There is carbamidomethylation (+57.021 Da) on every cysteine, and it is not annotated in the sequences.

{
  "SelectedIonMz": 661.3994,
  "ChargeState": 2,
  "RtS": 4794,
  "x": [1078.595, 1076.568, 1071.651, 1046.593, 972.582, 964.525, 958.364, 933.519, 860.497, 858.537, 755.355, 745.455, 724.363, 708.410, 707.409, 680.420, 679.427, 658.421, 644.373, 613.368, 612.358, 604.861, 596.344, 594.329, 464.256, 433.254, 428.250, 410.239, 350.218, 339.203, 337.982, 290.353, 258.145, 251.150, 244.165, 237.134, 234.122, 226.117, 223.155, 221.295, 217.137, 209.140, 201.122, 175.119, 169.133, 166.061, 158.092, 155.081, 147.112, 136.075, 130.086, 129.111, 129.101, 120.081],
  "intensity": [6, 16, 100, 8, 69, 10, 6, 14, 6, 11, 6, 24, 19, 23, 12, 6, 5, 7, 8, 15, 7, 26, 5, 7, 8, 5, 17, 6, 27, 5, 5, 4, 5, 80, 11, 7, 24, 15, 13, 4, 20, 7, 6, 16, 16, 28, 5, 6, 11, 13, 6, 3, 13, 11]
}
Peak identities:
mz,ion
175.119,y(1) +R
658.421,y(6)
745.455,y(7) +S
858.537,y(8) +L
972.582,y(9) +N
1071.651,y(10) +V
604.861,y(11)^2 +H
251.150,b(2) +IH
350.218,b(3) +V
464.256,b(4) +N
158.092,y(1)-17
596.344,y(11)-17^2
223.155,a(2)
201.122,internal-LS
209.140,internal-HV-28
237.134,internal-HV
258.145,internal-TVG
ID: IHVNLSTVGILR
Confidence in the match: very high, 99%
Monoisotopic mass: 1320.7878 Da
Backbone bonds with an ion: 7 of 11
Protein: Retinal guanylyl cyclase 1 (GUCY2D, Q02846)
Position in protein: 1018-1029
Taxon: Homo sapiens
Precursor neutral mass: 1320.784 Da

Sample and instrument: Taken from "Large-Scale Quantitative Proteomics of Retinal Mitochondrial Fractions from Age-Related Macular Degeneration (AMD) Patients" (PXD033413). The sample originates from Homo sapiens. Sample details: material: retinal pigment epithelium, organelle-enriched fraction; clinical group: early AMD (Minnesota Grading System stage 2). The digest was prepared with trypsin. The experiment used Orbitrap Fusion Lumos as its mass spectrometer.